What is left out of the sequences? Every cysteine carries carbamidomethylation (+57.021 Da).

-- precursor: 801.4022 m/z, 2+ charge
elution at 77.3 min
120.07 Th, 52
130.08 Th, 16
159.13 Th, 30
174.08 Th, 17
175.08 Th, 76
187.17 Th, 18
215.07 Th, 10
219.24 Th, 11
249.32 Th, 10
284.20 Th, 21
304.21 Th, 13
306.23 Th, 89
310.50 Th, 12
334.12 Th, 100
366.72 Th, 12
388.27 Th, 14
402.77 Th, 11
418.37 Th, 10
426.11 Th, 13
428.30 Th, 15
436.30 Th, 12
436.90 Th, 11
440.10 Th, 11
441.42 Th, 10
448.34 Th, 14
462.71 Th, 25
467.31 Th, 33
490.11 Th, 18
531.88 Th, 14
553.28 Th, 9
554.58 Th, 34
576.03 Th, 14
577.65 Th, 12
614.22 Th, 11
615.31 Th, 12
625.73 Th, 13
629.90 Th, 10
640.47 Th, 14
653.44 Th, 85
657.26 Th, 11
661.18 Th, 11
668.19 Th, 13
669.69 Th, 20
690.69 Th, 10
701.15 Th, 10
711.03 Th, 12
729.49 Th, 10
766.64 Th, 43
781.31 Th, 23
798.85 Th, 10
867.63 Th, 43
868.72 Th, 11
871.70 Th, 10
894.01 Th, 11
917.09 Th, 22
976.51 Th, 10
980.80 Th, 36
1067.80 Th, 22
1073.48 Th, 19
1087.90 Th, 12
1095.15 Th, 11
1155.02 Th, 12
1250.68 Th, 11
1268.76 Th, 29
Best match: FWNSSLTIVSYER (99%)
Modified residues: none
Elemental formula: C74H108N18O22
Monoisotopic mass: 1600.7886 Da
Precursor error: +0.8 ppm
Share of listed intensity explained: 50%
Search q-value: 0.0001
Order not shown by the fragments: F1-W2
Matched peaks: b2 (334.12), a2 (306.23), y5 (653.44), y1 (175.08), y6 (766.64), y7 (867.63), y8 (980.80), y4 (554.58), y3 (467.31), imm. W (159.13), y11 (1268.76), y9 (1067.80), b3 (448.34), y2 (304.21), y7 13C (868.72), y11-H2O (1250.68)

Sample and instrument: Derived from Methylorubrum extorquens PA1. Enzymatic digestion was performed using trypsin. Peptides were fragmented with HCD and the spectra were recorded on Orbitrap Fusion. Fragment tolerance: 0.5 m/z.